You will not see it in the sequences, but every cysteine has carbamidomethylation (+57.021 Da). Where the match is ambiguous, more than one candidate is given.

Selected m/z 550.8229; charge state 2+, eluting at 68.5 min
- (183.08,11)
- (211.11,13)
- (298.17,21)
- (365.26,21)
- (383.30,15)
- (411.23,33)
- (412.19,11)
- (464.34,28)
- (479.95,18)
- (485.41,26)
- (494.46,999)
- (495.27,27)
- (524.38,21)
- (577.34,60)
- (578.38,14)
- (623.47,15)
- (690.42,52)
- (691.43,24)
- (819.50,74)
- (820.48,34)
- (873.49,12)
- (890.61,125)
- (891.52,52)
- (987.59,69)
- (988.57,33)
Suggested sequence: IPAEIIVMSK
Confidence in the match: secure, 99%
Other contenders: n/a
PTMs: none | Theoretical neutral mass: 1099.6311 Da | Error: +0.1 ppm | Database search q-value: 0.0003 | Taxon: Mesomycoplasma hyopneumoniae | Neutral mass: 1099.631 Da | Residues whose order the peaks leave open: M8-K10
Matched peaks: 494.46 y9 2+ | 890.61 y8 | 819.50 y7 | 987.59 y9 | 577.34 y5 | 891.52 y8 13C | 690.42 y6 | 820.48 y7 13C | 988.57 y9 13C | 411.23 b4 | 464.34 y4 | 485.41 y9-H2O 2+ | 691.43 y6 13C | 524.38 b5 | 365.26 y3 | 383.30 a4 | 578.38 y5 13C | 873.49 y8-NH3 | 412.19 b4 13C

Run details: The study's record names Mesomycoplasma hyopneumoniae 232 and Mycoplasma feriruminatoris. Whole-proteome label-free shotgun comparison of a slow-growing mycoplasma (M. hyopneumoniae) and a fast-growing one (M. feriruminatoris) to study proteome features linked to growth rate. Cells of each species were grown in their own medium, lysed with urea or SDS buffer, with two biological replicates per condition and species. Sample conditions: strain: 232; material: cells; medium: Hayflick medium without glucose with 0.5% sodium pyruvate; time: 48 h growth. Digested with trypsin. The mass spectrometer used was LTQ Orbitrap Velos, with CID as the fragmentation method. Fragment masses are of low resolution, good to about 0.5 m/z.